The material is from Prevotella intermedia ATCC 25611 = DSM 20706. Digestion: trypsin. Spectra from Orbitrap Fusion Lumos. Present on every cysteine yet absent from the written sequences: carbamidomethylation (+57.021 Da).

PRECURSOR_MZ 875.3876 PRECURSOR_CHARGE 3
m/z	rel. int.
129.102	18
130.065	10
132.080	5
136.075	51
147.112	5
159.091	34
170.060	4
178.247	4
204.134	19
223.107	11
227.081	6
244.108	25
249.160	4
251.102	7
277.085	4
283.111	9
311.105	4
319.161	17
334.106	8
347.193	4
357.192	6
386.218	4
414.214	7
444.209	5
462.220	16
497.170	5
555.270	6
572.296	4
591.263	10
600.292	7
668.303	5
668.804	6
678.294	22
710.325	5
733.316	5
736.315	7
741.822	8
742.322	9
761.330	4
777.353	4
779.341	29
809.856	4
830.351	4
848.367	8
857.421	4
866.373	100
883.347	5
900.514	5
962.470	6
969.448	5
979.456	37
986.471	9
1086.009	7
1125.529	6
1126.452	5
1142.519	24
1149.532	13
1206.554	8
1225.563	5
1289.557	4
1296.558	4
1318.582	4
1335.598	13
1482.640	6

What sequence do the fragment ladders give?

The precursor is at m/z 875.3876, its charge is 3+, and its neutral mass is 2623.141 Da.

y ladder from the C-terminus, baseline water + proton = 19.018:
y1 147.112: +128.094 = K
y2 204.134: +57.022 = G
y3 319.161: +115.027 = D
y4 462.220: +143.059 = E(+14.02)
y5 591.263: +129.043 = E
y6 678.294: +87.031 = S
y7 779.341: +101.047 = T
y8 866.373: +87.032 = S
y9 979.456: +113.083 = L/I
y10 1142.519: +163.063 = Y
y11 1289.557: +147.038 = M(+15.99)
Delta mass, final y ion to intact peptide (MH+): 1334.59 = a gap, left open

Reading from the N-terminal end, the b series starts at a proton (1.007):
b2 244.108: +243.101 = maybe D + Q, or E + N, or G + W; order not shown
b3 357.192: +113.084 = L/I
b4 414.214: +57.022 = G
b5 600.292: +186.078 = W
b7 857.421: +257.129 = maybe A + W, or E + K, or R + T; order not shown
b8 986.471: +129.050 = E
b9 1149.532: +163.061 = Y
b10 1206.554: +57.022 = G
b11 1335.598: +129.044 = E
b12 1482.640: +147.042 = M(+15.99)

That gives (243.101 Da)LGW(257.129 Da)EYGEM[Oxidation]YLSTSEE[Methyl]DGK; these steps do not settle the rest. Each L may be isoleucine.

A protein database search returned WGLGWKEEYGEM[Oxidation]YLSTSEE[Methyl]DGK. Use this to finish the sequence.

WG accounts for the 243.101 gap (calc. 243.101).
KE accounts for the 257.129 gap (calc. 257.138).
Its calculated mass is 2623.142 Da, and the precursor gives 2623.141.

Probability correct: 90%
Assignments: 129.10 is y1-H2O, 136.08 is immonium Y, 147.11 is y1, 159.09 is immonium W, 204.13 is y2, 244.11 is b2, 277.09 is int(EM[Oxidation]), 283.11 is int(M[Oxidation]Y-CO), 311.11 is int(M[Oxidation]Y), 319.16 is y3, 334.11 is int(GEM[Oxidation]), 357.19 is b3, 386.22 is a4, 414.21 is b4, 444.21 is y4-H2O, 462.22 is y4, 497.17 is int(YGEM[Oxidation]), 572.30 is a5, 591.26 is y5, 600.29 is b5, 668.30 is b11^2+, 668.80 is b11^2+ isotope, 678.29 is y6, 741.82 is b12^2+, 742.32 is b12^2+ isotope, 761.33 is y7-H2O, 779.34 is y7, 848.37 is y8-H2O, 857.42 is b7, 866.37 is y8, 969.45 is b8-NH3, 979.46 is y9, 986.47 is b8, 1142.52 is y10, 1149.53 is b9, 1206.55 is b10, 1225.56 is y11-CH4SO, 1289.56 is y11, 1318.58 is b11-NH3, 1335.60 is b11, 1482.64 is b12